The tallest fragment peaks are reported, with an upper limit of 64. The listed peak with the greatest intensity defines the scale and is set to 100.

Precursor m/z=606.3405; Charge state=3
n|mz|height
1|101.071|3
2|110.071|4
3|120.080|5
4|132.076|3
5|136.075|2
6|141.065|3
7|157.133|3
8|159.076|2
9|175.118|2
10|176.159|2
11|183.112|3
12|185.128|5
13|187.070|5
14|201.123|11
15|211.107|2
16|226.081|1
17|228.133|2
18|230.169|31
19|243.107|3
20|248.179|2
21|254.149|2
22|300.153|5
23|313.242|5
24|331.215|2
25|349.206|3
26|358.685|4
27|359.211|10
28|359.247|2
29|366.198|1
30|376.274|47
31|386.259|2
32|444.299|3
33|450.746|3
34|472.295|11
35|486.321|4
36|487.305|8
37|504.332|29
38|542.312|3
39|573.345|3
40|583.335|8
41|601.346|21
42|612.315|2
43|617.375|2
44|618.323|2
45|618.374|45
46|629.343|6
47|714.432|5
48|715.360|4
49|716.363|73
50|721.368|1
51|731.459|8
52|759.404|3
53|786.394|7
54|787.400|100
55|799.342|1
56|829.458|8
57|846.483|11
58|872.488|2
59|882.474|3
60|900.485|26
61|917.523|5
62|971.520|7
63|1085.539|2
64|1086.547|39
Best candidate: [TMT6plex]-ELEDALADLNQK[TMT6plex]
Estimated confidence: 99%
Modified residues: a TMT 6/10/11-plex tag on the N-terminus and a TMT 6/10/11-plex tag on K12 | Monoisotopic mass: 1815.9984 Da | Neutral mass: 1816.000 Da | Order taken from the database: E3-D4
Interpreted peaks: {"787.400": "b5", "716.363": "b4", "376.274": "y1", "618.374": "y3", "1086.547": "b8", "230.169": "cleaved tag", "504.332": "y2", "900.485": "b6", "472.295": "b2", "846.483": "y5", "359.211": "b1", "487.305": "y2-NH3", "731.459": "y4", "829.458": "y5-NH3", "971.520": "b7", "185.128": "int. AL", "714.432": "y4-NH3", "917.523": "y6", "300.153": "int. DAL", "187.070": "int. DA", "486.321": "y2-H2O", "759.404": "a5", "243.107": "int. NQ", "157.133": "int. AL-CO", "444.299": "a2", "882.474": "b6-H2O", "573.345": "a3", "101.071": "immonium Q", "331.215": "a1", "228.133": "int. LN", "872.488": "a6", "359.247": "y1-NH3", "159.076": "int. DA-CO"}

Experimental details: Origin (species): Nematostella vectensis. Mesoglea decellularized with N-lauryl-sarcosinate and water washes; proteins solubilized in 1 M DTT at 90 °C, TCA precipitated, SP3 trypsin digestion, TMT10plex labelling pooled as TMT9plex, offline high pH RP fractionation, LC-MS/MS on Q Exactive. Conditions of this sample: material: decellularized mesoglea (extracellular matrix). The sample was digested using trypsin. The spectra were recorded on Q Exactive.